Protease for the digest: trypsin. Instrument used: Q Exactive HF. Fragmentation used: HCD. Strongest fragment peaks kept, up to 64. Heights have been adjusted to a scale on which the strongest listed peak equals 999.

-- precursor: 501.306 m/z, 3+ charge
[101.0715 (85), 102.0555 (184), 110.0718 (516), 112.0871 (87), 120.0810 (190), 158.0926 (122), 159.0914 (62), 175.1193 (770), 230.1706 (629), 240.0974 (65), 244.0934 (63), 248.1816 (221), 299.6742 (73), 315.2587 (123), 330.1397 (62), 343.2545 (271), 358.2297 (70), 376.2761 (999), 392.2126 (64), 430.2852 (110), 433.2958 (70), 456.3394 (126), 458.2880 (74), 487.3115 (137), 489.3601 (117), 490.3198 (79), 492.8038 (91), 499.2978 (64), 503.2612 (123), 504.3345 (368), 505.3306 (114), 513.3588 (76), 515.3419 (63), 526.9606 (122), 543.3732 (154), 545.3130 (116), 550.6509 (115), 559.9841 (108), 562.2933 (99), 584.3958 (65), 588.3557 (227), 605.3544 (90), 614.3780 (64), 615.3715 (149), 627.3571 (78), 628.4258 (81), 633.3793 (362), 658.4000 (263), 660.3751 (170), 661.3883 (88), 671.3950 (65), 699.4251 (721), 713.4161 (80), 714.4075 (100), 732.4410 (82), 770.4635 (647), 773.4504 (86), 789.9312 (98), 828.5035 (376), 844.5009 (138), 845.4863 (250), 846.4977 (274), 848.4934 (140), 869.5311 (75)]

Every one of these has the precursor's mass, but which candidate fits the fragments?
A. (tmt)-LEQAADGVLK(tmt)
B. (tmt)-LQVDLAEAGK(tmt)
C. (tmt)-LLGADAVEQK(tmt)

Answer: C
Tally of matched b and y ions: 4 for A, 6 for B and 11 for C.

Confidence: secure, 99%
Marked peaks: 376.2761: y1; 699.4251: b5; 770.4635: b6; 230.1706: whole tag; 504.3345: y2; 633.3793: y3; 343.2545: b1; 102.0555: imm(E); 615.3715: y3-H2O; 487.3115: y2-NH3; 456.3394: b2; 315.2587: a1; 101.0715: imm(Q); 732.4410: y4; 513.3588: b3; 869.5311: b7; 584.3958: b4; 244.0934: int. GAD